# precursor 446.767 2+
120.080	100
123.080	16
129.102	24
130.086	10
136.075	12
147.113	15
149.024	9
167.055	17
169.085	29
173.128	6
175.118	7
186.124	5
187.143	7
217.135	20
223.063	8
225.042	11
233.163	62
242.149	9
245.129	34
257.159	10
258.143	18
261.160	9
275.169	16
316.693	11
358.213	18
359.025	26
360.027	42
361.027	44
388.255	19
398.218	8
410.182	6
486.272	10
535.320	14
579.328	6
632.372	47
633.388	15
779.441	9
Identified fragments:
ion	m/z
F immonium	120.080
a2	233.163
y5	632.372
internal-FP	245.129
y1-H2O	129.102
internal-FP-CO	217.135
y3	388.255
y2-NH3	258.143
b3	358.213
y2	275.169
y1	147.113
y4	535.320
y5²⁺	316.693
y1-NH3	130.086
y2-H2O	257.159
internal-PFLQ	486.272
y6	779.441
internal-LQ	242.149
b2	261.160
ID: LFPFLQK
Estimated probability: 50%
Could also be: LFPFIQK [50%]
These differ only by I and L, which have the same mass.

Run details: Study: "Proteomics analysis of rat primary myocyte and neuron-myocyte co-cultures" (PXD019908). Species: Rattus norvegicus. enzyme=trypsin. The peptides were measured on Q Exactive.